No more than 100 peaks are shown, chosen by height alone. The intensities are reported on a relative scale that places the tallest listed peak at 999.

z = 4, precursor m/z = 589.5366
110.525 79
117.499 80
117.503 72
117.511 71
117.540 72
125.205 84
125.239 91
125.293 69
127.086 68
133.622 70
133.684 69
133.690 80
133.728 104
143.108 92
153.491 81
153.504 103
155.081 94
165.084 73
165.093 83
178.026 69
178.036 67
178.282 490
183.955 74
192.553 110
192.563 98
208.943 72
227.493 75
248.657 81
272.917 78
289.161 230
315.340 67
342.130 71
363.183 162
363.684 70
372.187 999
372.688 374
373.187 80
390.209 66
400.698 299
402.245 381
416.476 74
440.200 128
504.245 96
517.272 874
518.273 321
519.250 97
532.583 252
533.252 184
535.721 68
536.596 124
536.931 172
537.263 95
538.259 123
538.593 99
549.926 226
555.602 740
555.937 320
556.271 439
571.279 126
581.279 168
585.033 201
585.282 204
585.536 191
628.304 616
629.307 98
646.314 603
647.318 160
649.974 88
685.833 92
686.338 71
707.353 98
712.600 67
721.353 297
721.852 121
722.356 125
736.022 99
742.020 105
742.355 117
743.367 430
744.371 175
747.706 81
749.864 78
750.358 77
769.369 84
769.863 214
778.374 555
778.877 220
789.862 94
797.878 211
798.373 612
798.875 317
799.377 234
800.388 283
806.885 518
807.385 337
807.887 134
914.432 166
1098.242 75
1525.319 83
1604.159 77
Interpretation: K[GG]FQGIKHEC[Carbamidomethyl]QANGPEDLNR
Estimated confidence: 0.95
Modifications: a diglycine remnant of ubiquitin on K1 and carbamidomethylation on C9; Calculated monoisotopic mass: 2354.1186 Da; Precursor error: -0.5 ppm; Share of listed intensity explained: 62%; Organism: Homo sapiens; Precursor neutral mass: 2354.117 Da; Residues the ladder does not order: K1-F2, Q3-Q10, N18-R19
Fragment annotation:
- 127.09: int GP-CO
- 155.08: int GP
- 289.16: y2
- 342.13: int PED
- 363.18: y6-H2O++
- 363.68: y6-H2O++ isotope
- 372.19: y6++
- 372.69: y6++ isotope
- 373.19: y6++ 2nd isotope
- 390.21: b2
- 400.70: y7++
- 402.25: y3
- 517.27: y4
- 518.27: y4 isotope
- 519.25: b12+++
- 538.26: b13+++
- 538.59: b13+++ isotope
- 585.03: prec-H2O++++
- 585.28: prec-NH3++++
- 585.54: prec-NH3++++ isotope
- 628.30: y5-H2O
- 629.31: y5-H2O isotope
- 646.31: y5
- 647.32: y5 isotope
- 685.83: b10++
- 686.34: b10++ isotope
- 721.35: b11++
- 721.85: b11++ isotope
- 722.36: b11++ 2nd isotope
- 743.37: y6
- 744.37: y6 isotope
- 769.37: b12-H2O++
- 769.86: b12-NH3++
- 778.37: b12++
- 778.88: b12++ isotope
- 797.88: b13-H2O++
- 798.37: b13-NH3++
- 798.88: b13-NH3++ isotope
- 799.38: b13-NH3++ 2nd isotope
- 800.39: y7
- 806.89: b13++
- 807.39: b13++ isotope
- 807.89: b13++ 2nd isotope
- 914.43: y8

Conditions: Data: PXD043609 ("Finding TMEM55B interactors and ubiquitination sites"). The sample is from Homo sapiens. The study asks how the lysosomal protein TMEM55B coordinates cellular responses to oxidative stress. GFP-tagged TMEM55B (wild type or the PPXY-motif mutant P66A) was immunoprecipitated from U2OS cells treated with or without sodium arsenite, and the interactors and ubiquitination sites of TMEM55B were identified by mass spectrometry. Sample conditions: strain: U2OS; material: cells; genotype: overexpression of TMEM55B-GFP; extract: GFP immunoprecipitation, gel bands. Peptides were generated by digestion with trypsin. Run on Orbitrap Fusion Lumos, fragmented with HCD.